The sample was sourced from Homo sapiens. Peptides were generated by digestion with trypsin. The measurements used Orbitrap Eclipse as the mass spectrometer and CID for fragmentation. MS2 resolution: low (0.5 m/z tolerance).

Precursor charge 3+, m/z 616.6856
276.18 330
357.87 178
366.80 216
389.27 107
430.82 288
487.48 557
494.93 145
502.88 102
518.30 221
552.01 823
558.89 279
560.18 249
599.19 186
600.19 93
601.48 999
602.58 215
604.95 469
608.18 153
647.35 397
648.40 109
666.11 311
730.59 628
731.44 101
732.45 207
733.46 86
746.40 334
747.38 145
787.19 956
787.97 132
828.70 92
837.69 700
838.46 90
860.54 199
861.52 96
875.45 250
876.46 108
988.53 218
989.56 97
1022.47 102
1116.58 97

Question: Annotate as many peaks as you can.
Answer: 276.18 = y2 +TR | 389.27 = y3 +L | 518.30 = y4 +E | 647.35 = y5 +E | 746.40 = y6 +V | 875.45 = y7 +E | 988.53 = y8 +L | 494.93 = y8++ | 1116.58 = y9 +Q | 558.89 = y9++ | 732.45 = b4 | 860.54 = b5 +Q | 430.82 = b5++ | 487.48 = b6++ +L | 552.01 = b7++ +E | 601.48 = b8++ +V | 666.11 = b9++ +E | 730.59 = b10++ +E | 787.19 = b11++ +L | 837.69 = b12++ +T | 828.70 = b12-H2O++ | 648.40 = y5 isotope | 733.46 = b4 isotope | 747.38 = y6 isotope | 861.52 = b5 isotope | 876.46 = y7 isotope | 989.56 = y8 isotope

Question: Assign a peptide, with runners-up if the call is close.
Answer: [+304.2071]-INSLQLEVEELTR
Estimated confidence: firm, 99%
Could also be: none close